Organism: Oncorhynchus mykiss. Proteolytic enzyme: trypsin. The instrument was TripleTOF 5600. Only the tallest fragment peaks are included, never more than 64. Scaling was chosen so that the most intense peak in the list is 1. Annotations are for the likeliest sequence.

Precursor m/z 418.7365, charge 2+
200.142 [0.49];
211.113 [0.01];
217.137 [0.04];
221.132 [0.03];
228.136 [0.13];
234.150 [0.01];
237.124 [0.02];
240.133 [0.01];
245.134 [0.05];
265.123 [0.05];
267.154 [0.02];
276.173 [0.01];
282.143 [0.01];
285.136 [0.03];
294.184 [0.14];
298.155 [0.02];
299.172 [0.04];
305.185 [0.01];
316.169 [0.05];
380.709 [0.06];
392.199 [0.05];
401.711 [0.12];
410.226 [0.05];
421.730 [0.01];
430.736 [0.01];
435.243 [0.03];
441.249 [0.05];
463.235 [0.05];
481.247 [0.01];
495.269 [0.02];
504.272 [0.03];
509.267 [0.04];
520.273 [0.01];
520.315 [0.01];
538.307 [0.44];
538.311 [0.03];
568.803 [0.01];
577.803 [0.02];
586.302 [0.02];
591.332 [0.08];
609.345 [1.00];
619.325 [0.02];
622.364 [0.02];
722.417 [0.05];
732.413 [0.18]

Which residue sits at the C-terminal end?
Lysine, i.e. K.

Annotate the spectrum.
200.142 a2; 228.136 b2; 276.173 y2-H2O; 294.184 y2; 299.172 b3; 316.169 int. APF; 392.199 int. PFF; 410.226 parent-NH3(2+); 441.249 y3; 463.235 int. APFF; 538.307 y4; 609.345 y5

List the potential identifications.
NIAPFFK
Match confidence: 98%

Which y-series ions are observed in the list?
y2, y3, y4 and y5.

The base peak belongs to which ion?
Ion y5 is the peak at m/z 609.345: the last 5 residues (APFFK), charge 1+.

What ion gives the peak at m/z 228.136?
Ion b2 is the peak at m/z 228.136: the first 2 residues (NI), charge 1+.